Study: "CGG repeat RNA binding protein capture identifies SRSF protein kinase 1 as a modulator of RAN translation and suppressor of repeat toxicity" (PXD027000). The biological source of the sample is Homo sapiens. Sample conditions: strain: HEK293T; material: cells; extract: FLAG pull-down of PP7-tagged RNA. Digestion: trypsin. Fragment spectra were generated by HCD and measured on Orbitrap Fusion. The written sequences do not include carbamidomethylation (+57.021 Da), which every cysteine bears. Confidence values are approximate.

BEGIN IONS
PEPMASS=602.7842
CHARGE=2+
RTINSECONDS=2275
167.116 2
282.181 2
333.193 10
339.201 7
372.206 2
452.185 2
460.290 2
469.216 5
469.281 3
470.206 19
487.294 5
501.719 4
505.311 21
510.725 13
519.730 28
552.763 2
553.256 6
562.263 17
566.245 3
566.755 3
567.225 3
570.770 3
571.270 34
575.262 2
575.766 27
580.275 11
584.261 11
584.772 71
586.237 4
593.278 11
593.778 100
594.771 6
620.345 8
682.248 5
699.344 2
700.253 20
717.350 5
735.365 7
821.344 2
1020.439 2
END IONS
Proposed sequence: R[Label:13C(6)15N(4)]GMDDDR[Label:13C(6)15N(4)]GPR[Label:13C(6)15N(4)]
Posterior probability: 99%
Chemical formula: C26[13C]18H75N7[15N]12O17S
Matched intensity: 50%
Backbone bonds with an ion: 7 of 9
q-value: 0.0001
From protein: Eukaryotic translation initiation factor 3 subunit A (EIF3A, Q14152)
Order not shown by the fragments: G2-D4
Explained peaks: y1-H2O = 167.116, y2 = 282.181, y3 = 339.201, b4 = 470.206, b9-H2O^2 = 501.719, y4 = 505.311, b9^2 = 510.725, y9^2 = 519.730, b5-H2O = 567.225, parent-H2O^2 = 593.778, y5 = 620.345, b6-H2O = 682.248, b6 = 700.253, y6-H2O = 717.350, y6 = 735.365, b9 = 1020.439